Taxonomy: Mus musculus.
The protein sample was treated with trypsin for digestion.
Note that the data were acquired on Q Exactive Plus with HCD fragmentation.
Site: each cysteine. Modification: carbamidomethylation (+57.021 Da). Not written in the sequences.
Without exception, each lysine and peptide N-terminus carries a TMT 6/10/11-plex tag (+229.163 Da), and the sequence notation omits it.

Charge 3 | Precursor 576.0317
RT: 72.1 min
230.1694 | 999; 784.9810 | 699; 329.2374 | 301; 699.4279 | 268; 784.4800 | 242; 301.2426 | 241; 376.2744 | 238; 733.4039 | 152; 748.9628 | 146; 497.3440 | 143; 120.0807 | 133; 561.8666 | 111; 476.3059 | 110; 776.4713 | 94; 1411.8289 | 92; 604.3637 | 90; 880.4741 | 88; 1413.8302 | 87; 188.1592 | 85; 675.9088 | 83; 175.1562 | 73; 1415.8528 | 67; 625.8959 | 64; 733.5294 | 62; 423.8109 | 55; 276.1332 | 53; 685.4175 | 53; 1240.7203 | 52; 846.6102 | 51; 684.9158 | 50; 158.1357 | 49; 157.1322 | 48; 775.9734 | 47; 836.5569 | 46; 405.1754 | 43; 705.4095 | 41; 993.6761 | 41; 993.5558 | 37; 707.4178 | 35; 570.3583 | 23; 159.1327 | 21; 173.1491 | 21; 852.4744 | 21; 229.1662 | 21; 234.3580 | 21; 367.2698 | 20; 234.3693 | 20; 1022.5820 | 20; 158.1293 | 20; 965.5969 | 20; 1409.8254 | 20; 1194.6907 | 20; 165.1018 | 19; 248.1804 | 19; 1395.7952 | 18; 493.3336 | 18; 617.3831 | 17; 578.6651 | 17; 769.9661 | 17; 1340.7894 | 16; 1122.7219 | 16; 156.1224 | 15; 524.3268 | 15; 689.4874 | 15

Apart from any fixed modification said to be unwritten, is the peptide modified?
Negative.

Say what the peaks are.
230.1694 (whole tag) | 329.2374 (b1) | 699.4279 (y7²⁺) | 301.2426 (a1) | 376.2744 (y1) | 733.4039 (b4) | 497.3440 (y4²⁺) | 120.0807 (F immonium) | 561.8666 (y5²⁺) | 476.3059 (b2) | 604.3637 (b3) | 880.4741 (b5) | 675.9088 (b7²⁺) | 625.8959 (y6²⁺) | 733.5294 (y2) | 423.8109 (y3²⁺) | 276.1332 (internal FQ) | 846.6102 (y3) | 405.1754 (internal FQE) | 705.4095 (a4) | 993.6761 (y4) | 993.5558 (b6) | 570.3583 (parent-NH3³⁺) | 852.4744 (a5) | 367.2698 (y2²⁺) | 617.3831 (y6-NH3²⁺) | 1122.7219 (y5)

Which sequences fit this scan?
VFQEFIKK, very strong, 99%